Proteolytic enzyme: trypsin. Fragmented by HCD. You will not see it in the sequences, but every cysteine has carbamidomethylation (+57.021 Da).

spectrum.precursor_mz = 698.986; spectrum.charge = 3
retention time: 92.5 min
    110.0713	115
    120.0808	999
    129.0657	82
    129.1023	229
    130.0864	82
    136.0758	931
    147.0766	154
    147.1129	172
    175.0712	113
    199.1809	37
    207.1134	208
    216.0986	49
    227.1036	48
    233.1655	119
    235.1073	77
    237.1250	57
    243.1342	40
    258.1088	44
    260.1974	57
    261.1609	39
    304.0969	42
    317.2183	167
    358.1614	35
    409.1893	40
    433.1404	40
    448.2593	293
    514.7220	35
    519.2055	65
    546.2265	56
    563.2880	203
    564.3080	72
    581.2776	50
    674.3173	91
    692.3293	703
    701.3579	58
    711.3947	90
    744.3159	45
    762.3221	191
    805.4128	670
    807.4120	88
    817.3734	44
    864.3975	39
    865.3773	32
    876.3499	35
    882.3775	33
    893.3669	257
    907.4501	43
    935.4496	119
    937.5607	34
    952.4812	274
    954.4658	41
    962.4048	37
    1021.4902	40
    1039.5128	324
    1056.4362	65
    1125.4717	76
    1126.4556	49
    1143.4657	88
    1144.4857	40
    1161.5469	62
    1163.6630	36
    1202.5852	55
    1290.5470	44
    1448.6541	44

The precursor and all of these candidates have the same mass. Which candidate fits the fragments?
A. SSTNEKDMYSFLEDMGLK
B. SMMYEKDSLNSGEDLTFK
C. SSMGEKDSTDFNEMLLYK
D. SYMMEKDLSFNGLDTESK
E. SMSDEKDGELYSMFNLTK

Option: A; peptide: SSTNEKDMYSFLEDMGLK. b and y ion matches: 17 for A, 1 for B, 2 for C, 1 for D and 1 for E.

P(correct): 0.99
Matched peaks: 120.08 Imm-F | 136.08 Imm-Y | 692.33 y6 | 805.41 y7 | 1039.51 y9 | 448.26 y4 | 952.48 y8 | 893.37 b8 | 129.10 y1-18 | 207.11 int. SF-28 | 563.29 y5 | 762.32 b7 | 147.11 y1 | 317.22 y3 | 147.08 a2 | 935.45 y8-17 | 233.17 int. FL-28 | 175.07 b2 | 674.32 y6-18 | 1143.47 b10 | 130.09 y1-17 | 235.11 int. SF | 1056.44 b9 | 519.21 b5 | 260.20 y2 | 1202.59 y10 | 216.10 int. TN | 744.32 b7-18 | 258.11 b3-18 | 1448.65 y12 | 304.10 int. DMG | 243.13 int. LE | 433.14 int. EDMG | 261.16 int. FL | 358.16 int. LED | 876.35 b8-17 | 865.38 a8